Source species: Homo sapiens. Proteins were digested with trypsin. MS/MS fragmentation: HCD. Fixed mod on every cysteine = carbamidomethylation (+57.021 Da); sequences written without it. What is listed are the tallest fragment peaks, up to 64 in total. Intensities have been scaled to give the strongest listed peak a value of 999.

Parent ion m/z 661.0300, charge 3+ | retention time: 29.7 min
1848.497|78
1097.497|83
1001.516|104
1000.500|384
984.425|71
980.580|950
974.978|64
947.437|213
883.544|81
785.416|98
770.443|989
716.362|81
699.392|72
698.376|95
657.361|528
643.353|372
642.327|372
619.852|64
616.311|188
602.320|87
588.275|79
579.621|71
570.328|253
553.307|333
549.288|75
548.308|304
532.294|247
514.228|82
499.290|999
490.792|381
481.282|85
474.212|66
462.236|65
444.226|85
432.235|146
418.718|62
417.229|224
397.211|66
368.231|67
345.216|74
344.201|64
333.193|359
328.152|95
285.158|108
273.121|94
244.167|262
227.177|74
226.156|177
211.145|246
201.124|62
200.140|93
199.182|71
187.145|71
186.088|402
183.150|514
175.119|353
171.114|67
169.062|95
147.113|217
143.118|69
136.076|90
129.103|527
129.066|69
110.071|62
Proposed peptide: GQVKPSTSSQPILSAPGPTK via the M+1 peak
Conf.: 0.90
Modifications: none
Elemental formula: C86H146N24O29
Theoretical neutral mass: 1979.0688 Da
Explained intensity: 60%
Cleavages seen: 12 of 19
Stretches of unproven order: G1-Q2, K4-T7, S9-Q10, P16-G17, P18-T19
Fragment annotation:
1848.497|78 ?
1097.497|83 ?
1001.516|104 ?
1000.500|384 b_10
984.425|71 ?
980.580|950 y_10
974.978|64 ?
947.437|213 ?
883.544|81 ?
785.416|98 b_8
770.443|989 y_8
716.362|81 ?
699.392|72 ?
698.376|95 b_7
657.361|528 y_7
643.353|372 ?
642.327|372 ?
619.852|64 ?
616.311|188 ?
602.320|87 ?
588.275|79 ?
579.621|71 ?
570.328|253 y_6
553.307|333 y_6-NH3
549.288|75 b_11 2+
548.308|304 ?
532.294|247 ?
514.228|82 ?
499.290|999 y_5
490.792|381 y_10 2+
481.282|85 y_5-H2O
474.212|66 ?
462.236|65 ?
444.226|85 ?
432.235|146 ?
418.718|62 ?
417.229|224 ?
397.211|66 ?
368.231|67 ?
345.216|74 y_3
344.201|64 ?
333.193|359 ?
328.152|95 ?
285.158|108 b_3
273.121|94 ?
244.167|262 ?
227.177|74 int IL
226.156|177 int KP
211.145|246 int PI
201.124|62 int LS
200.140|93 ?
199.182|71 int IL-CO
187.145|71 ?
186.088|402 b_2
183.150|514 int PI-CO
175.119|353 ?
171.114|67 ?
169.062|95 b_2-NH3
147.113|217 y_1
143.118|69 ?
136.076|90 ?
129.103|527 y_1-H2O
129.066|69 ?
110.071|62 ?